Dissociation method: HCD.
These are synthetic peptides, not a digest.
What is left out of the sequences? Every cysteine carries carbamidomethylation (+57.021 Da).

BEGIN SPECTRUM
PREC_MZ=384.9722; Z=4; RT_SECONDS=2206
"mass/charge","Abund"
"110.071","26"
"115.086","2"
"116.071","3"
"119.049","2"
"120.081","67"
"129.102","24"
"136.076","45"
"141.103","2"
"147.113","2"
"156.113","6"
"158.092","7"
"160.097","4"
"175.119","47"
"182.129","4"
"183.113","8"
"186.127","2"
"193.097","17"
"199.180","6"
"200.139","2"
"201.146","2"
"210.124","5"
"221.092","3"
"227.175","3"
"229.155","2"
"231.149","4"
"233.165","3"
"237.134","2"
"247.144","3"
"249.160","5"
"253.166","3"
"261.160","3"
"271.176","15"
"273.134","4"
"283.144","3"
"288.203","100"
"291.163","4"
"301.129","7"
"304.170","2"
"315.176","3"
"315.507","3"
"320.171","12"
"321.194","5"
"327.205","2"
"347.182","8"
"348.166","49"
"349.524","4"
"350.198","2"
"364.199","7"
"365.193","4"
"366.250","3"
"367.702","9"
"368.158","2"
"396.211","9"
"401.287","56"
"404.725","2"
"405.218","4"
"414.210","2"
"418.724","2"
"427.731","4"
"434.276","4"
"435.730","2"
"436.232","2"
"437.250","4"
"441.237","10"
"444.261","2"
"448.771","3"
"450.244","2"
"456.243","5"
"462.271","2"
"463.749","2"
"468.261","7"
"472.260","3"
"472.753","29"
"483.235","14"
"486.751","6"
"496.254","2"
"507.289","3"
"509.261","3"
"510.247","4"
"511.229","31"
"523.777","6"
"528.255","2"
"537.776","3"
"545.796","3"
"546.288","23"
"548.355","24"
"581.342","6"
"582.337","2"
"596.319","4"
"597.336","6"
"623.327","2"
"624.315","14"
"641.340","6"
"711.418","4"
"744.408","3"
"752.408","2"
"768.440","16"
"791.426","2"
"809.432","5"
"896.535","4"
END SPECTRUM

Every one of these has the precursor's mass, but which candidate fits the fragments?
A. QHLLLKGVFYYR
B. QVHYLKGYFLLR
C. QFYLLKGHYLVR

Final answer: B, QVHYLKGYFLLR. A count of matched b and y ions gives 1 for A, 13 for B and 2 for C.

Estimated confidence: 99%
Peak assignments:
110.07: H immonium
120.08: F immonium
136.08: Y immonium
158.09: y1-NH3
175.12: y1
193.10: int. GY-CO
199.18: int. LL-CO
200.14: a2
201.15: y3 2+
210.12: b2-H2O
221.09: int. GY
227.18: int. LL
233.17: int. FL-CO
237.13: int. VH
261.16: int. FL
271.18: y2-NH3
273.13: int. HY-CO
288.20: y2
301.13: int. HY
347.18: b3-H2O
348.17: b3-NH3
365.19: b3
368.16: int. GYF
401.29: y3
404.73: b7-H2O 2+
405.22: b7-NH3 2+
414.21: int. HYL
437.25: y10 3+
448.77: y7 2+
462.27: int. YLKG
486.75: b8-NH3 2+
496.25: int. KGYF
510.25: b4-H2O
511.23: b4-NH3
528.26: b4
548.36: y4
623.33: b5-H2O
624.32: b5-NH3
641.34: b5
711.42: y5
752.41: b6-NH3
768.44: y6
809.43: b7-NH3
896.54: y7